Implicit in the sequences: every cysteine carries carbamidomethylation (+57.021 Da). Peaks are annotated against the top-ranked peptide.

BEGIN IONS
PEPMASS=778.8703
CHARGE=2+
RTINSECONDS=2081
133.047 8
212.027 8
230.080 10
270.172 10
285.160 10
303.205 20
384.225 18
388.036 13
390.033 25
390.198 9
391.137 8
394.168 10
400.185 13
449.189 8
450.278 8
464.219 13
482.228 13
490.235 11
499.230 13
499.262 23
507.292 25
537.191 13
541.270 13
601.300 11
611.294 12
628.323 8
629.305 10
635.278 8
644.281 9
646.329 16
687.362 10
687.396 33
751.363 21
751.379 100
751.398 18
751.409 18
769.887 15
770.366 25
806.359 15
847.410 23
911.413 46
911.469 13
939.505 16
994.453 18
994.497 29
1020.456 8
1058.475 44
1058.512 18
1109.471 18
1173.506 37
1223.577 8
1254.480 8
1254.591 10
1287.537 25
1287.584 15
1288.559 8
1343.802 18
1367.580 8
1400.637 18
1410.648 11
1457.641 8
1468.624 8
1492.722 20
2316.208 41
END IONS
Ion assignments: 303.205: y3; 450.278: y4; 507.292: y5; 751.379: y7; 911.413: y8; 1058.475: y9; 1173.506: y10; 1287.537: y11; 644.281: y11^2+; 1400.637: y12; 1457.641: y13; 384.225: b4; 646.329: b6; 806.359: b7; 847.410: y8-CH4SO; 635.278: y11-H2O^2+; 482.228: b5-NH3; 629.305: b6-NH3; 770.366: precursor-NH3^2+; 230.080: internal ND; 400.185: internal GIND; 449.189: internal PM(ox)GF
Proposed peptide: VGINDFCPM(ox)GFGVK (high)
Calculated mass: 1555.7163 Da
Intensity explained: 45%
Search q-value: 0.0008
Protein: Biglycan (Bgn, P28653)
Residues: 316-329
Observed mass: 1555.726 Da

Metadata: In terms of species, the sample is from Mus musculus. The sample: strain: C57BL/6J; material: periodontal ligament, distal side (tension); treatment: orthodontic tooth movement (Ni-Ti coil spring, 25 gf); time: 14 days. Digestion enzyme: trypsin. Spectra were acquired on TripleTOF 5600.